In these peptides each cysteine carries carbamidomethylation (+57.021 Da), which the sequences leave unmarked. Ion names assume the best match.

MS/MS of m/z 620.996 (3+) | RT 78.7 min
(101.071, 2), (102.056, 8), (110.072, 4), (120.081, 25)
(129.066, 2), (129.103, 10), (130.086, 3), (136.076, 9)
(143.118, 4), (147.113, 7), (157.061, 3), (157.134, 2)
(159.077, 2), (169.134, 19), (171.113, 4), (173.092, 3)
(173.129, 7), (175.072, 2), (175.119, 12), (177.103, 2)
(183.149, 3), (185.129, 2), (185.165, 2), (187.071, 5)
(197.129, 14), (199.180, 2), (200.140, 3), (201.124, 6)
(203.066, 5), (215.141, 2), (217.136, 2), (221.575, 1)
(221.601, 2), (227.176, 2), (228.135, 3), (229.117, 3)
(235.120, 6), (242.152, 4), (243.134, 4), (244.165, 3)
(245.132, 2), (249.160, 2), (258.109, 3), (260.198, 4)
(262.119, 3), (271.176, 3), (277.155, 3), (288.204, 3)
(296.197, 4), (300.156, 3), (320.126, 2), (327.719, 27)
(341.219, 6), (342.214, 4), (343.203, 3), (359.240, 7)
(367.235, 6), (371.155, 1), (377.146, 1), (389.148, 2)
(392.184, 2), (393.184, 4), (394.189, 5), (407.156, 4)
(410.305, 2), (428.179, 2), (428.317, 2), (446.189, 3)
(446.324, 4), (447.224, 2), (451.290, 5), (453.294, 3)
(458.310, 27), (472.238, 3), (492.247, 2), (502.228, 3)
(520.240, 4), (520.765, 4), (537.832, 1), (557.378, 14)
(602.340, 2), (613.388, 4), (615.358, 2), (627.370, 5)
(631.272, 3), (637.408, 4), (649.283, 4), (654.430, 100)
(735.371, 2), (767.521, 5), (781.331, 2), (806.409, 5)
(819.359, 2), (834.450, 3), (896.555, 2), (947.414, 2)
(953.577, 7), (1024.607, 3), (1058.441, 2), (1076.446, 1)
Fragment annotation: 175.119 y(1) +R, 288.204 y(2) +I, 359.240 y(3) +A, 458.310 y(4) +V, 557.378 y(5) +V, 654.430 y(6) +P, 327.719 y(6)^2+, 767.521 y(7) +I, 896.555 y(8) +E, 953.577 y(9) +G, 1024.607 y(10) +A, 203.066 b(2) +SD, 407.156 b(4) +FG, 520.240 b(5) +L, 649.283 b(6) +E, 271.176 y(2)-NH3, 342.214 y(3)-NH3, 637.408 y(6)-NH3, 389.148 b(4)-H2O, 502.228 b(5)-H2O, 631.272 b(6)-H2O, 819.359 b(8)-H2O, 947.414 b(10)-H2O, 1076.446 b(11)-H2O, 175.072 a(2), 492.247 a(5), 101.071 AG-CO internal, 129.066 AG internal, 143.118 GL-CO internal, 157.134 AI-CO internal, 159.077 GE-CO internal, 169.134 PV-CO internal, 171.113 GL internal, 173.092 TA internal, 185.129 AI internal, 187.071 GE internal, 197.129 PV internal, 215.141 LE-CO internal, 243.134 LE internal, 258.109 AGE internal, 296.197 PVV internal, 300.156 GLE internal, 320.126 DFG internal, 367.235 PVVA internal, 447.224 FGLE internal, 102.056 Imm-E, 120.081 Imm-F
Match: SDFGLESTAGEIPVVAIR
Estimated probability: 99%
Molecular formula: C82H133N21O28 | Theoretical neutral mass: 1859.9629 Da | Matched intensity: 67% | Protein match: Protein disulfide-isomerase A3 (PDIA3, P30101) | Order taken from the database: S1-D2, F3-G4, S7-T8

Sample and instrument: The sample was sourced from Homo sapiens. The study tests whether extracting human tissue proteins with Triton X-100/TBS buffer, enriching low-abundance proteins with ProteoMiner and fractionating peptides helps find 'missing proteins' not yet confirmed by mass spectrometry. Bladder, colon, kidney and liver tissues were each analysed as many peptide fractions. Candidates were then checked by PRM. Sample details: material: liver tissue; method: LC-MS/MS, Q Exactive HF. Note that fragmentation was by HCD.